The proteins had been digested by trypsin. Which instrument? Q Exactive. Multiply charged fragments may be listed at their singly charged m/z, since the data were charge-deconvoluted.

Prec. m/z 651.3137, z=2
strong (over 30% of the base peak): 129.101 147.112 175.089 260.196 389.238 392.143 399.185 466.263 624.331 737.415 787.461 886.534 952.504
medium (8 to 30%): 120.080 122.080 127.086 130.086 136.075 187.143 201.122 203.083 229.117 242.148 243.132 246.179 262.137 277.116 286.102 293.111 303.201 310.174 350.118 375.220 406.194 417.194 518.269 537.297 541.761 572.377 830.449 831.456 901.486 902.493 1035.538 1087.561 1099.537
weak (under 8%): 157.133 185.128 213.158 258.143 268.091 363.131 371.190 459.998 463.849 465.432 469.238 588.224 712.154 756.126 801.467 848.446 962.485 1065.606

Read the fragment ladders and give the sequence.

Charge 2+ and m/z 651.3137 put the neutral mass of the precursor at 1300.613 Da.

y series, read from the C-terminus, beginning at water plus a proton (19.018):
y1 147.112: +128.094 = K
y2 246.179: +99.067 = V
y3 303.201: +57.022 = G
y4 466.263: +163.062 = Y
y5 537.297: +71.034 = A
y6 624.331: +87.034 = S
y7 737.415: +113.084 = L/I
y9 952.504: +215.089 = a gap, perhaps N + T, or Q + S
y10 1099.537: +147.033 = M(+15.99)
Interval from the last y ion to the full peptide (MH+): 202.08 = a gap, perhaps A + M, or C + V, or T + T

From a start of one proton (1.007), the b ions read from the N-terminal end:
b2 203.083: +202.076 = a gap, perhaps A + M, or C + V, or D + S, or T + T
b3 350.118: +147.035 = M(+15.99)

Reading, N- to C-terminus: <202.076>M[+15.9949]<215.089>LSAYGVK (unresolved stretches are given as masses). Mass does not tell L from I, so L stands for either.

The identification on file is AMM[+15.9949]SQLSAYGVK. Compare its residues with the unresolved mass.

Gap 202.076 -> AM (202.078)
Gap 215.089 -> SQ (215.091)
Whole peptide: calculated 1300.616 Da, measured 1300.613.

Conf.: 99%
Explained peaks: 147.11 is y1, 246.18 is y2, 303.20 is y3, 466.26 is y4, 537.30 is y5, 624.33 is y6, 737.42 is y7, 952.50 is y9, 1099.54 is y10, 203.08 is b2, 350.12 is b3, 129.10 is y1-H2O, 130.09 is y1-NH3, 848.45 is y8-NH3, 1035.54 is y10-CH4SO, 541.76 is y10-NH3²⁺, 175.09 is a2, 363.13 is M[+15.9949]SQ internal, 136.08 is imm Y